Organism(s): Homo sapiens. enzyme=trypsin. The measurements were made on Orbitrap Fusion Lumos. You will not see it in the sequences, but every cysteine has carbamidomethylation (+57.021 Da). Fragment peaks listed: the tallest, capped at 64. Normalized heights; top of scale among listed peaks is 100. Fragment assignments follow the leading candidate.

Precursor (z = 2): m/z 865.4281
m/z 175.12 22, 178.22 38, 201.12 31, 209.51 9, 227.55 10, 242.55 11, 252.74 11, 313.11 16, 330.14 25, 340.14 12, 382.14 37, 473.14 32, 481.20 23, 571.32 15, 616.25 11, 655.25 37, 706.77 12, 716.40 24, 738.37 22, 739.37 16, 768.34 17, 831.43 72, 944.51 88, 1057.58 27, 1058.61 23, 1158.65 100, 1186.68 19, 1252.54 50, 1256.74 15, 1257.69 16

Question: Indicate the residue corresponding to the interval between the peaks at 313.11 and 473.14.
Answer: Observed difference: 160.03. Matching residue: cysteine (C) with carbamidomethylation. Residue mass: 160.03.

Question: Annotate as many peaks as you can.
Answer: 175.12 is y1, 716.40 is y6, 831.43 is y7, 944.51 is y8, 1158.65 is y10, 313.11 is b3, 473.14 is b4, 571.32 is y10-NH3^2, 655.25 is b6-H2O, 768.34 is b7-H2O, 201.12 is internal VT

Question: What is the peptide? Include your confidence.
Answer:
1. (pyro)-QSNCVTLLDTNQVVR [99%]

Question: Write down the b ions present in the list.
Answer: b3 and b4.

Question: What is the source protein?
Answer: von Willebrand factor A domain-containing protein 8 (VWA8, A3KMH1), residues 1413 to 1427.

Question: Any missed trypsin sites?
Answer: Count: 0.